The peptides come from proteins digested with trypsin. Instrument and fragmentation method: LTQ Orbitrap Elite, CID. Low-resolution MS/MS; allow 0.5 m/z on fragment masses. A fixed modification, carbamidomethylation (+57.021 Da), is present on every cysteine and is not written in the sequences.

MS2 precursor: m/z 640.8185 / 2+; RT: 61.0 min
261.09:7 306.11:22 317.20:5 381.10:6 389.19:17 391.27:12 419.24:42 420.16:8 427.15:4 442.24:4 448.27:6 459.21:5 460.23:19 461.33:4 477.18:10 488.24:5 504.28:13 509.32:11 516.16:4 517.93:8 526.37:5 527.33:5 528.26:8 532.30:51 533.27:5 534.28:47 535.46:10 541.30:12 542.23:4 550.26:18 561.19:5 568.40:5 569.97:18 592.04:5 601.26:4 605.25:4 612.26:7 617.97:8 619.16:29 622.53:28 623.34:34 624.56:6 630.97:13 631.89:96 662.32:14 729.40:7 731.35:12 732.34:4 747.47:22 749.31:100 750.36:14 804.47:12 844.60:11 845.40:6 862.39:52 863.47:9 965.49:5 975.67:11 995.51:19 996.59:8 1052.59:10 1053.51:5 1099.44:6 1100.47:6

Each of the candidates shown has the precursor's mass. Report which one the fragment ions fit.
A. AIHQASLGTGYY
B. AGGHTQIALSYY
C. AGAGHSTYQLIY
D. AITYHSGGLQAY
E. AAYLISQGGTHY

AAYLISQGGTHY, candidate E. Number of matched b and y ions: 3 for A, 4 for B, 4 for C, 5 for D and 17 for E.

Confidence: almost certain
Fragment matches:
  306.11 b3
  391.27 a4
  419.24 b4
  420.16 y3
  459.21 y4-H2O
  460.23 y4-NH3
  461.33 y4-NH3 isotope
  477.18 y4
  488.24 y9²⁺
  504.28 a5
  516.16 y5-H2O
  532.30 b5
  533.27 b5 isotope
  534.28 y5
  535.46 y5 isotope
  550.26 b11²⁺
  569.97 y10²⁺
  601.26 b6-H2O
  631.89 p-H2O²⁺
  662.32 y6
  729.40 b7-H2O
  731.35 y7-H2O
  747.47 b7
  749.31 y7
  750.36 y7 isotope
  804.47 b8
  862.39 y8
  863.47 y8 isotope
  1099.44 b11